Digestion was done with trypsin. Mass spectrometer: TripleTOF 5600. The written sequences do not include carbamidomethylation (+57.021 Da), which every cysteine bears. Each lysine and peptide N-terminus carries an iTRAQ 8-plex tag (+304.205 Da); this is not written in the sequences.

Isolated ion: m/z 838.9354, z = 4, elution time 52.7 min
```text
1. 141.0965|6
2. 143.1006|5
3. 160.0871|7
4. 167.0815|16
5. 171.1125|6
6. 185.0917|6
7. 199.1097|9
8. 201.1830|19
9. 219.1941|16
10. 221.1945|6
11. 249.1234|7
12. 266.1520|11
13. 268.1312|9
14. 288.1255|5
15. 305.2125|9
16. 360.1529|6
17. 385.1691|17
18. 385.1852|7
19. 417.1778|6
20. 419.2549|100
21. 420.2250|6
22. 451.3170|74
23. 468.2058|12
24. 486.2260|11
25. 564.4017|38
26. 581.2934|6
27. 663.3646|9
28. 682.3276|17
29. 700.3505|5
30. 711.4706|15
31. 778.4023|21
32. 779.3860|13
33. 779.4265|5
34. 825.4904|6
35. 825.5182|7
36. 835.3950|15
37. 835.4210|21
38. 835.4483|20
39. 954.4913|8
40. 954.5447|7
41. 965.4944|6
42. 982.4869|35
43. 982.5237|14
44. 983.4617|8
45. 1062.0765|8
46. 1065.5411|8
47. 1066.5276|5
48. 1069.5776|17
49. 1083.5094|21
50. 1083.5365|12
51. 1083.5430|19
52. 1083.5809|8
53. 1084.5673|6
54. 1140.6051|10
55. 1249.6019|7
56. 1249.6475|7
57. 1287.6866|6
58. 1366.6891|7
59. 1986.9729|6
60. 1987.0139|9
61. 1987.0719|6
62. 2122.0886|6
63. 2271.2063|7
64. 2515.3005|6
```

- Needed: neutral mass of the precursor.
  3351.712 Da = 4 × (m/z − 1.00728).

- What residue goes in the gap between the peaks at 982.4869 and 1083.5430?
  The gap amounts to 101.0561; the matching residue is threonine (T) at residue mass 101.0477.

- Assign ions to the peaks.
  451.3170 -> y1, 564.4017 -> y2, 711.4706 -> y3, 825.5182 -> y4, 954.5447 -> y5, 1069.5776 -> y6, 1140.6051 -> y7, 1287.6866 -> y8, 1987.0139 -> y15, 419.2549 -> b1, 663.3646 -> b3, 778.4023 -> b4, 835.4210 -> b5, 982.4869 -> b6, 1083.5430 -> b7, 1366.6891 -> b10, 1065.5411 -> b7-H2O, 1066.5276 -> b7-NH3, 1249.6019 -> b9-H2O, 954.4913 -> a6, 167.0815 -> PS-H2O internal, 185.0917 -> PS internal, 249.1234 -> FT internal, 360.1529 -> PFD internal, 385.1691 -> PTGE internal, 417.1778 -> PFDG internal, 305.2125 -> cleaved tag

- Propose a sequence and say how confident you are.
  NPFDGFTPSVPTGETLTFADENFIK - very strong

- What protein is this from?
  UTP-monosaccharide-1-phosphate uridylyltransferase (Ahy_A08g038181, A0A445BST8), residues 82 to 106; the same sequence is also encoded elsewhere (other genes: 1).

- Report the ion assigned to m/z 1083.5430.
  m/z 1083.5430 is labelled b7, which refers to the first 7 residues (NPFDGFT), charge 1+.

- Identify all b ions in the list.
  b1, b3, b4, b5, b6, b7 and b10.